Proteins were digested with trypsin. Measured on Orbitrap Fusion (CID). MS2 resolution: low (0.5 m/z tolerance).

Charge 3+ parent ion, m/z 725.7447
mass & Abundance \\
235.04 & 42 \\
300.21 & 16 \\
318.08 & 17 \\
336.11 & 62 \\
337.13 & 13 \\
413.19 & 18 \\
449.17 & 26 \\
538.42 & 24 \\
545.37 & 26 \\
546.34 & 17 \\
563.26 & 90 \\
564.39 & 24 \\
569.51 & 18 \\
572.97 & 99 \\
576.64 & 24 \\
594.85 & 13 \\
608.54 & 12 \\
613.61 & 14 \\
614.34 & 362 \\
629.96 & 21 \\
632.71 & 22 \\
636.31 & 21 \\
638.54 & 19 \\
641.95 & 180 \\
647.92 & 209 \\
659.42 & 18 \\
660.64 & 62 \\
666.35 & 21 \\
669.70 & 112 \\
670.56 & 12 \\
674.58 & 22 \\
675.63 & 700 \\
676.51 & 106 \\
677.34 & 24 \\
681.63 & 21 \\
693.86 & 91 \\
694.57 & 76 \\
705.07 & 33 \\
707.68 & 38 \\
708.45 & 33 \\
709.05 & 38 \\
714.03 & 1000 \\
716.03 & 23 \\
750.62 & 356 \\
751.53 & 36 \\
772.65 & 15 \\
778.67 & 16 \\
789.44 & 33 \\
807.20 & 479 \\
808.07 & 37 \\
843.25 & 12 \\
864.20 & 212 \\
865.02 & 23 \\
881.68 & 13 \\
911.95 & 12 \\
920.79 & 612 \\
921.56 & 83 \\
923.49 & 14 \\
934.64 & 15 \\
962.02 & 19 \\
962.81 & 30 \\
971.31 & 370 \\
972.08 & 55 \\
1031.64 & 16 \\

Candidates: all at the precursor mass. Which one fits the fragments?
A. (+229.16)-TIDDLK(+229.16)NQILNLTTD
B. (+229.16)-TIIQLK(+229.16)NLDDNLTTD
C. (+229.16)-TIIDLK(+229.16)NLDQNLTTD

Candidate A. Match counts for b and y ions: 19 for A, 9 for B and 9 for C.

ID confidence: 0.99
Fragment matches: 235.04 y2 +TD; 336.11 y3 +T; 449.17 y4 +L; 563.26 y5 +N; 789.44 y7 +IL; 572.97 b6^2; 629.96 b7^2 +N; 693.86 b8^2 +Q; 750.62 b9^2 +I; 807.20 b10^2 +L; 864.20 b11^2 +N; 920.79 b12^2 +L; 971.31 b13^2 +T; 545.37 y5-H2O; 564.39 y5 13C